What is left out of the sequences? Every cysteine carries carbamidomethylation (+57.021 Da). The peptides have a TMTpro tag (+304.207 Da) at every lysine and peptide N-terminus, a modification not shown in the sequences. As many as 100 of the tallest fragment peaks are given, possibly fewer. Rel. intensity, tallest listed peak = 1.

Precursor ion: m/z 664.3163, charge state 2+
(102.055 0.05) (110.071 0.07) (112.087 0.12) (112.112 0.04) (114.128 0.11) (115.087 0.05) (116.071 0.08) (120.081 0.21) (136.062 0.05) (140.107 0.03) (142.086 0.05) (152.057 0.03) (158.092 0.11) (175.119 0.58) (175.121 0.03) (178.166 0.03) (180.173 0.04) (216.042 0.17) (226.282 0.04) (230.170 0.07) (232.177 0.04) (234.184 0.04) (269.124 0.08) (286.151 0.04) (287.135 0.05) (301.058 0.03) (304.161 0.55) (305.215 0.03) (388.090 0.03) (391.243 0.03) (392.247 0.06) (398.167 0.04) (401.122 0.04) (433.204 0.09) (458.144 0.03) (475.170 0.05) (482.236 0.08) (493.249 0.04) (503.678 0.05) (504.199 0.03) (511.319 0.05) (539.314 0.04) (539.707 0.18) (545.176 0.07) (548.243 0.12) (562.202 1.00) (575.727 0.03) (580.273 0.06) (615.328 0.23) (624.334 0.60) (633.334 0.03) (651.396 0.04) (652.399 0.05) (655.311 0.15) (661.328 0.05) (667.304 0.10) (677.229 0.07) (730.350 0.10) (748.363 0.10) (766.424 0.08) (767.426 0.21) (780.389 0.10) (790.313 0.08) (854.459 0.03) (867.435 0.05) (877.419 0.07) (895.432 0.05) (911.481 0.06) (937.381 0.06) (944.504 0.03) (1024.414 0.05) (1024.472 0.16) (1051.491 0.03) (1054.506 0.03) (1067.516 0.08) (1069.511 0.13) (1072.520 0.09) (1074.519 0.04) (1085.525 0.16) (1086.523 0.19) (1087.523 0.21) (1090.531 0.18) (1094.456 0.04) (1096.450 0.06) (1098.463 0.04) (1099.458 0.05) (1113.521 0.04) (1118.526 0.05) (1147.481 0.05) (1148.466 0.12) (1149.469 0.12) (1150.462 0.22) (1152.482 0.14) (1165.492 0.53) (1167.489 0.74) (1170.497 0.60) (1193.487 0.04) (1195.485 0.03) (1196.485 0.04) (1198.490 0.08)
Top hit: Y[Phospho]ISFEER (confident, 99%)
Mods: phosphorylation on Y1 | Formula: C51[13C]7H88N11[15N]2O20P | Matched intensity: 29% | Bond coverage: 6 of 6 | Protein match: Four and a half LIM domains protein 2 (FHL2, Q14192) | Precursor neutral mass: 1326.618 Da | Order not shown by the fragments: none
Fragment annotation: 175.119 is y(1); 304.161 is y(2); 433.204 is y(3); 580.273 is y(4); 667.304 is y(5); 780.389 is y(6); 548.243 is b(1); 661.328 is b(2); 748.363 is b(3); 895.432 is b(4); 1024.472 is b(5); 158.092 is y(1)-NH3; 286.151 is y(2)-H2O; 287.135 is y(2)-NH3; 730.350 is b(3)-H2O; 877.419 is b(4)-H2O; 633.334 is a(2); 867.435 is a(4); 615.328 is parent-H3PO4++; 655.311 is parent-H2O++; 102.055 is immonium E; 112.087 is immonium R-NH3; 120.081 is immonium F; 216.042 is immonium Y(ph); 305.215 is cleaved tag

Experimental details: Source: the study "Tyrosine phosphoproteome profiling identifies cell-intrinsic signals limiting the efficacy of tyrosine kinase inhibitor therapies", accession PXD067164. The sample was taken from Homo sapiens. Sample details: material: cultured cancer cells; medium: RPMI-1640 with 10% FBS; extract: phosphotyrosine peptide immunoprecipitation then Fe-NTA enrichment. Digestion protease: trypsin. MS/MS on Orbitrap Exploris 480, fragmentation by HCD.